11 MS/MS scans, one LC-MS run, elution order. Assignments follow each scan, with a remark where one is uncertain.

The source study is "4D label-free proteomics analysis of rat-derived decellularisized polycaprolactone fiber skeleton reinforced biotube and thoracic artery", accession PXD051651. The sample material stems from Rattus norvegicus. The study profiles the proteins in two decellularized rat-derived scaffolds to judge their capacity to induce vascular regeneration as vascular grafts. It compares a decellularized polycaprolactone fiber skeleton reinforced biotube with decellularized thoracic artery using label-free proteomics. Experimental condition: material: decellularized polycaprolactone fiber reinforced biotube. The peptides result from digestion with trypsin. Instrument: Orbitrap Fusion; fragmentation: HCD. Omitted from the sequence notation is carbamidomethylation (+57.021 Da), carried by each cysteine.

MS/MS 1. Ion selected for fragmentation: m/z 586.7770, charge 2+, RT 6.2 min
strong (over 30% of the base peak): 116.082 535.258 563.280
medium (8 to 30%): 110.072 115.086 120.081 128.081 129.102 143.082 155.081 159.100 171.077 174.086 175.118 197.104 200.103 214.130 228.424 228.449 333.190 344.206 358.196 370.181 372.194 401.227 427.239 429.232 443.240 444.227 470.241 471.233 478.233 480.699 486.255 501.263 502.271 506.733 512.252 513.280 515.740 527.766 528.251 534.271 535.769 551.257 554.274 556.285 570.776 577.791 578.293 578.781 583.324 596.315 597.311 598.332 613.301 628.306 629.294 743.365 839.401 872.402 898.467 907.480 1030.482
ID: AAGTECLHASR [firm]
What each peak is:
110.072 → imm H
115.086 → a2
143.082 → b2
175.118 → y1
200.103 → b3
333.190 → y3
470.241 → y4
478.233 → y8-18(2+)
506.733 → y9-18(2+)
515.740 → y9(2+)
551.257 → y10(2+)
583.324 → y5
743.365 → y6
872.402 → y7
1030.482 → y9

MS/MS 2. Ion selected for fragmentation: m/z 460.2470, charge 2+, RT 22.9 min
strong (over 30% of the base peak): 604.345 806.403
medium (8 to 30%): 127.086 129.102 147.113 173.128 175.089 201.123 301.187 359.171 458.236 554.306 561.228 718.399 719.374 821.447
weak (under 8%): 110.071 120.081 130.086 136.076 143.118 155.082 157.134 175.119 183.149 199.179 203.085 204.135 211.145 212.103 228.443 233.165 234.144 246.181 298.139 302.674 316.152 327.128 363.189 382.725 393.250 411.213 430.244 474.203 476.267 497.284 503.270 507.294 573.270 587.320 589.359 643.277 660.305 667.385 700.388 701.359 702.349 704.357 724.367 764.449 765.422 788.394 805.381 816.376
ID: ISDPNFVK [firm]
What each peak is:
120.081 → imm F
129.102 → y1-18
130.086 → y1-17
147.113 → y1
173.128 → a2
201.123 → b2
212.103 → internal PN
246.181 → y2
298.139 → b3-18
302.674 → y5(2+)
316.152 → b3
327.128 → internal DPN
359.171 → internal PNF
393.250 → y3
458.236 → internal PNFV
507.294 → y4
587.320 → y5-17
604.345 → y5
701.359 → y6-18
702.349 → y6-17
719.374 → y6
788.394 → y7-18
806.403 → y7

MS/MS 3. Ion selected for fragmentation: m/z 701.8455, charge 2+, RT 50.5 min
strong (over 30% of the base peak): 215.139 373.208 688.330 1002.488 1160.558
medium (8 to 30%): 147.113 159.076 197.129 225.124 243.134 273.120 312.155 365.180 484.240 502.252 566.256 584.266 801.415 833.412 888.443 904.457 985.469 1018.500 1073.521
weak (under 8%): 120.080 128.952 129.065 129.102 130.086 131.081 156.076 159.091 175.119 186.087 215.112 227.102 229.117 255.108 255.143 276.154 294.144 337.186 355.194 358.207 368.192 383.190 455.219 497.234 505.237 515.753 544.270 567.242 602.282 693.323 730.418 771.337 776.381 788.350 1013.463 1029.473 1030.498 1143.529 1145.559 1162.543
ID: EISANSIWEPEK [firm]
What each peak is:
129.102 → y1-18
130.086 → y1-17
131.081 → internal SA-28
147.113 → y1
159.076 → internal SA
159.091 → imm W
186.087 → internal AN
215.139 → a2
225.124 → b2-18
227.102 → internal EP
243.134 → b2
255.108 → internal SAN-18
273.120 → internal SAN
276.154 → y2
312.155 → b3-18
355.194 → y3-18
373.208 → y3
383.190 → b4-18
484.240 → y4-18
497.234 → b5-18
502.252 → y4
584.266 → b6-18
602.282 → b6
688.330 → y5
801.415 → y6
888.443 → y7
985.469 → y8-17
1002.488 → y8
1013.463 → b9-17
1073.521 → y9
1143.529 → y10-17
1160.558 → y10

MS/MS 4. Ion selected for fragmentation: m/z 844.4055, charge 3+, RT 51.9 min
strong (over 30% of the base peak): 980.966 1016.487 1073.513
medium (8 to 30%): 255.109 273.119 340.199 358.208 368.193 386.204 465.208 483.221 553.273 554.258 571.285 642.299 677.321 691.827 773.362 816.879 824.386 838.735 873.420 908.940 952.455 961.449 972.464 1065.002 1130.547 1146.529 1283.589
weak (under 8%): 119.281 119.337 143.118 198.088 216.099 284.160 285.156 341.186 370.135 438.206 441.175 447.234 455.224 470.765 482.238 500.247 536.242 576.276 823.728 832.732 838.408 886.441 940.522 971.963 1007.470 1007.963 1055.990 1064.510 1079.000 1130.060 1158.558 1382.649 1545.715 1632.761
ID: GGTGLNAGSALSYVHANHFTEAGGSR [firm]
What each peak is:
198.088 → b3-18
216.099 → b3
255.109 → b4-18
273.119 → b4
285.156 → internal GLN
358.208 → a5
368.193 → b5-18
386.204 → b5
447.234 → y5
482.238 → b6-18
483.221 → b6-17
500.247 → b6
553.273 → b7-18
554.258 → b7-17
571.285 → b7
576.276 → y6
642.299 → y12(2+)
677.321 → y7
691.827 → y13(2+)
773.362 → y14(2+)
816.879 → y15(2+)
824.386 → y8
838.408 → parent-18(3+)
838.735 → parent-17(3+)
873.420 → y16(2+)
908.940 → y17(2+)
952.455 → y18(2+)
961.449 → y9
971.963 → y19-18(2+)
972.464 → y19-17(2+)
980.966 → y19(2+)
1007.470 → y20-18(2+)
1007.963 → y20-17(2+)
1016.487 → y20(2+)
1064.510 → y21-18(2+)
1065.002 → y21-17(2+)
1073.513 → y21(2+)
1130.060 → y22(2+)
1146.529 → y11
1158.558 → y23(2+)
1283.589 → y12
1382.649 → y13
1545.715 → y14
1632.761 → y15

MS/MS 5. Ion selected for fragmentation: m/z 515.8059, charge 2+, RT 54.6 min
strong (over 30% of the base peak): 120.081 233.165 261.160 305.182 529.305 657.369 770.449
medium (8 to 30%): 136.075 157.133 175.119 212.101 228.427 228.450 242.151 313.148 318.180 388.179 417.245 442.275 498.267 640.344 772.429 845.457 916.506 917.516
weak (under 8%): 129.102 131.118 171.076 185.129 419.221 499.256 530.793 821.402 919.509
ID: LFLQSPGLR [firm]
What each peak is:
120.081 → imm F
175.119 → y1
233.165 → a2
242.151 → internal LQ
261.160 → b2
313.148 → internal QSP
442.275 → y4
529.305 → y5
640.344 → y6-17
657.369 → y6
770.449 → y7
917.516 → y8

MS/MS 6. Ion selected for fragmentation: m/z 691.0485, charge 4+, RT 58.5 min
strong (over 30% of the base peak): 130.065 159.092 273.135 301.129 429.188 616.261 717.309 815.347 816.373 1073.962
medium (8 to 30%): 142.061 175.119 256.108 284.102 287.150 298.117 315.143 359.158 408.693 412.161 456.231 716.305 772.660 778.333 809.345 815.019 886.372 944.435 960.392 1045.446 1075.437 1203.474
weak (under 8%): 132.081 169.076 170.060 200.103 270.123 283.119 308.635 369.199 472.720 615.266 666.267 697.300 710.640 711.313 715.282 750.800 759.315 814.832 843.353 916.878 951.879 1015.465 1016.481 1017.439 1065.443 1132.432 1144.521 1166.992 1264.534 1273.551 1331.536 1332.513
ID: NWQWGGLSCDHFEEAQVTCSGHR [firm]
What each peak is:
159.092 → imm W
175.119 → y1
200.103 → internal AQ
273.135 → a2
283.119 → b2-18
284.102 → b2-17
287.150 → internal WQ-28
301.129 → b2
308.635 → y5(2+)
315.143 → internal WQ
359.158 → y6(2+)
369.199 → y3
408.693 → y7(2+)
412.161 → b3-17
429.188 → b3
456.231 → y4
472.720 → y8(2+)
615.266 → b4
616.261 → y5
697.300 → y18(3+)
716.305 → y19(3+)
717.309 → y6
778.333 → y20(3+)
816.373 → y7
916.878 → y15(2+)
944.435 → y8
951.879 → y16-17(2+)
960.392 → y16(2+)
1015.465 → y9
1045.446 → y18(2+)
1065.443 → y19-17(2+)
1073.962 → y19(2+)
1144.521 → y10
1166.992 → y20(2+)
1273.551 → y11

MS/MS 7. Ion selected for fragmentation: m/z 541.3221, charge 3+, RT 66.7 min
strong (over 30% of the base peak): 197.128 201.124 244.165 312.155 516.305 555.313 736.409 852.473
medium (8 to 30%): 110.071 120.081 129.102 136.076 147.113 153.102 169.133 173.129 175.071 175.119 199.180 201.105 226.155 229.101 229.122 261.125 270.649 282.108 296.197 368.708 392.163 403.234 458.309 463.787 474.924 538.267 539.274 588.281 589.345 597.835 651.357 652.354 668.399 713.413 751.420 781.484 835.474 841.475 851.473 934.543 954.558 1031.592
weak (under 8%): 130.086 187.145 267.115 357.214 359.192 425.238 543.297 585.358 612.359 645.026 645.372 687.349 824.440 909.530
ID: LKETLQQLLPVDPK [firm]
What each peak is:
129.102 → y1-18
130.086 → y1-17
147.113 → y1
226.155 → y2-18
244.165 → y2
312.155 → internal PVD
357.214 → b6(2+)
359.192 → y3
425.238 → internal LPVD
555.313 → y5
585.358 → b5
668.399 → y6
713.413 → b6
781.484 → y7
824.440 → b7-17
841.475 → b7
909.530 → y8
954.558 → b8
Probable second peptide in the scan: DSPMYPVVPVHLDR/3 at m/z 542.28, with y1 175.119, y6 736.409, y7 835.474, y8 934.543, y9 1031.592

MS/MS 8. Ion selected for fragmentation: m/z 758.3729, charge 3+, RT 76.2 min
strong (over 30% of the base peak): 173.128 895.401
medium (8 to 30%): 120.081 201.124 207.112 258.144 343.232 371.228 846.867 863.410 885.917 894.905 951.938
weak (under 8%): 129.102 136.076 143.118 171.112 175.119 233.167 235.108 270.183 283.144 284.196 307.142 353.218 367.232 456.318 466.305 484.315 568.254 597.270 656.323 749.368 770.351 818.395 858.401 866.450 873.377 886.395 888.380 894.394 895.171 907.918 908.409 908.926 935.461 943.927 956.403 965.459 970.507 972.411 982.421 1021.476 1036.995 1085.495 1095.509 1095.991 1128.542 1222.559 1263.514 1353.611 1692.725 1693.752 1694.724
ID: TVGLLPPQNMHISDEW[Oxidation]YTR [good]; or TVGLLPPQNM[Oxidation]HISDEWYTR [speculative]
The fragments leave the site open.
What each peak is (first sequence):
136.076 → imm Y
143.118 → internal GL-28
171.112 → internal GL
173.128 → a2
175.119 → y1
201.124 → b2
258.144 → b3
270.183 → internal VGL
284.196 → internal GLL
343.232 → a4
353.218 → b4-18
371.228 → b4
456.318 → a5
466.305 → b5-18
484.315 → b5
568.254 → internal PPQNM
770.351 → y5
846.867 → y13(2+)
886.395 → y14-18(2+)
895.401 → y14(2+)
908.926 → b16-18(2+)
951.938 → y15(2+)
972.411 → y7
1036.995 → y17(2+)
1085.495 → y8
1222.559 → y9
1353.611 → y10
1692.725 → y13

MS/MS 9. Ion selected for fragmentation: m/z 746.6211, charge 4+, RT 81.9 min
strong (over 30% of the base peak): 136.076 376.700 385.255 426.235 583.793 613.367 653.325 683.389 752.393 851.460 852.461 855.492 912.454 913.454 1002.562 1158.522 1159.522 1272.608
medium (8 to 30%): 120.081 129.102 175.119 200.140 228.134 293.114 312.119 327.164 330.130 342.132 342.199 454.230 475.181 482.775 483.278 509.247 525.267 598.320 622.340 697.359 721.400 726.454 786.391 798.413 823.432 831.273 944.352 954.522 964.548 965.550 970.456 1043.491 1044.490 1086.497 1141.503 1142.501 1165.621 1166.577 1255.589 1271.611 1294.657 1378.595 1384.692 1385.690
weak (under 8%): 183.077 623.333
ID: KPPMMSIDDAYEVLNLPVGQGLHDESK [tentative]
What each peak is:
129.102 → y1-18
136.076 → imm Y
583.793 → y11(2+)
697.359 → y13(2+)
970.456 → y9
1086.497 → b10
1166.577 → y11
1378.595 → b12

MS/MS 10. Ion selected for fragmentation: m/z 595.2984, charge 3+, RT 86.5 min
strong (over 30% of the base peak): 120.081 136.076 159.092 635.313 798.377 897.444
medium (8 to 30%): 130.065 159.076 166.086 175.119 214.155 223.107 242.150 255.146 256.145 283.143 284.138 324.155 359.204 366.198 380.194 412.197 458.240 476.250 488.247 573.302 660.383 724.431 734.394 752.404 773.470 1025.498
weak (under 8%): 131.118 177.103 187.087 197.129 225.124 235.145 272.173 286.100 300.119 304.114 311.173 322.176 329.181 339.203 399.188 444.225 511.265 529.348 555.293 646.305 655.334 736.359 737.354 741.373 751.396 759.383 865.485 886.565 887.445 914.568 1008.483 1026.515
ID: IQSFPWQVYFESPR [firm]
What each peak is:
120.081 → imm F
136.076 → imm Y
159.092 → imm W
175.119 → y1
214.155 → a2
225.124 → b2-17
242.150 → b2
255.146 → y2-17
256.145 → internal PW-28
272.173 → y2
284.138 → internal PW
311.173 → b3-18
329.181 → b3
359.204 → y3
412.197 → internal PWQ
458.240 → b4-18
476.250 → b4
488.247 → y4
511.265 → internal PWQV
555.293 → b5-18
573.302 → b5
635.313 → y5
646.305 → y10-17(2+)
741.373 → b6-18
759.383 → b6
798.377 → y6
887.445 → b7
897.444 → y7
1008.483 → y8-17
1025.498 → y8

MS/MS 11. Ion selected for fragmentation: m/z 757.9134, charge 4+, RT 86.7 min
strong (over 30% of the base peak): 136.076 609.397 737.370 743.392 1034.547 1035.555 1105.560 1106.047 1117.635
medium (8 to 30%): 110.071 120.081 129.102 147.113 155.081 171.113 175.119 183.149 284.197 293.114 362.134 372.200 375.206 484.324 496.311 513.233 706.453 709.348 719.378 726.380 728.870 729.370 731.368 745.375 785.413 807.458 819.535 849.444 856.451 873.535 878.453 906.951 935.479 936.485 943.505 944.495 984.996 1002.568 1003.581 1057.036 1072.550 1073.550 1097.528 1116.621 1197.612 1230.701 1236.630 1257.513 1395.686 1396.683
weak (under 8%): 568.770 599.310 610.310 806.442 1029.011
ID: APTIILPLPGSGVDQLCVDILHSEKPMK [firm]
What each peak is:
110.071 → imm H
129.102 → y1-18
147.113 → y1
375.206 → y3
496.311 → b5
513.233 → internal PGSGVD
599.310 → y10(2+)
609.397 → b6
706.453 → b7
719.378 → y6
728.870 → y12(2+)
729.370 → y12(2+) isotope
737.370 → y20(3+)
785.413 → y13(2+)
819.535 → b8
849.444 → y14(2+)
856.451 → y7
906.951 → y15(2+)
984.996 → y17(2+)
1057.036 → y19(2+)
1105.560 → y20(2+)
1197.612 → y10